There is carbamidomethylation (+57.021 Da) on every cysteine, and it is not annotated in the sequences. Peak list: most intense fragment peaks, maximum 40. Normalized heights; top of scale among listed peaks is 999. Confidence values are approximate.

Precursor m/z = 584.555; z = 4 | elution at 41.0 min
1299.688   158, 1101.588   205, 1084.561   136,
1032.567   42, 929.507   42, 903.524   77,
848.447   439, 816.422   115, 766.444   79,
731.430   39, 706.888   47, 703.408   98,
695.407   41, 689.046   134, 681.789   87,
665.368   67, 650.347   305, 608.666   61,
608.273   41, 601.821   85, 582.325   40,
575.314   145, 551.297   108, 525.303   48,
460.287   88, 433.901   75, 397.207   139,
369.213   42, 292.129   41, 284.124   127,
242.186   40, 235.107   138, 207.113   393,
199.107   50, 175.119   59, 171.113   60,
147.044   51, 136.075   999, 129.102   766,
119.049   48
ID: YAGLKPGELP(+15.99)TCESLKDTIAR
Confidence: 0.70
Other possibilities: none of these (0.30)
Measured neutral mass: 2334.191 Da
Fragment annotation:
1299.688   158 unknown, 1101.588   205 unknown, 1084.561   136 unknown,
1032.567   42 y9+, 929.507   42 b9+, 903.524   77 y8+,
848.447   439 unknown, 816.422   115 b8+, 766.444   79 unknown,
731.430   39 unknown, 706.888   47 unknown, 703.408   98 y6+,
695.407   41 unknown, 689.046   134 unknown, 681.789   87 unknown,
665.368   67 unknown, 650.347   305 unknown, 608.666   61 unknown,
608.273   41 unknown, 601.821   85 unknown, 582.325   40 unknown,
575.314   145 y5+, 551.297   108 unknown, 525.303   48 unknown,
460.287   88 y4+, 433.901   75 unknown, 397.207   139 PGEL internal,
369.213   42 unknown, 292.129   41 b3+, 284.124   127 PGE internal,
242.186   40 unknown, 235.107   138 b2+, 207.113   393 a2+,
199.107   50 unknown, 175.119   59 y1+, 171.113   60 unknown,
147.044   51 unknown, 136.075   999 imm. Y, 129.102   766 unknown,
119.049   48 unknown

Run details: Sampled organism(s): Homo sapiens. Sample details: material: right atrium biopsy; clinical group: mitral valve regurgitation; fraction: 12. Digestion of the proteins employed trypsin. Acquisition: HCD on Q Exactive.